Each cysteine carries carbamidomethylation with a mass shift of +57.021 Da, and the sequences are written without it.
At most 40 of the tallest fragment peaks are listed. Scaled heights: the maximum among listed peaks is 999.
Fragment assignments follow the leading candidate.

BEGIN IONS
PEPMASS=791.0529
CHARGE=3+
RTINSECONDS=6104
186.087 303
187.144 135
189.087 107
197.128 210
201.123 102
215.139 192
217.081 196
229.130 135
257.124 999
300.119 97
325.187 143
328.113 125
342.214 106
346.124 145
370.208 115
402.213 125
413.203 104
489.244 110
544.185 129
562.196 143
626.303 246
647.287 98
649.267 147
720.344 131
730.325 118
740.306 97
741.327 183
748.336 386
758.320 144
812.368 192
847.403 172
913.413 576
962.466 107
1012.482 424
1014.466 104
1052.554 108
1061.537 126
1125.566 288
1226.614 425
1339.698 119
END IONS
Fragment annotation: y3 402.213 | y4 489.244 | y5 626.303 | y6 741.327 | y7 812.368 | y8 913.413 | y9 1012.482 | y10 1125.566 | y11 1226.614 | y12 1339.698 | b3 257.124 | b4 370.208 | a3 229.130 | a4 342.214 | internal-GQ 186.087 | internal-LT-CO 187.144 | internal-TS 189.087 | internal-LT-H2O 197.128 | internal-VT 201.123 | internal-LT 215.139 | internal-SE 217.081 | internal-SEE-H2O 328.113 | internal-SEE 346.124
Ranking: {"AGQLTSEEDTLTLVTADHSHVF": "secure, 99%"}
PTMs: none
Elemental formula: C102H159N27O38
Calculated mass: 2370.1339 Da
Bonds covered: 12 of 21
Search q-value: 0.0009
Residues the ladder does not order: A1-Q3, T5-T10, H20-F22

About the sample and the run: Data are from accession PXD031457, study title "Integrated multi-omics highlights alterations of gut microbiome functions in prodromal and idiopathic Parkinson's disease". Experimental condition: organism: human gut metagenome; material: feces. Proteolysis was carried out with trypsin. The experiment used Q Exactive HF as its mass spectrometer.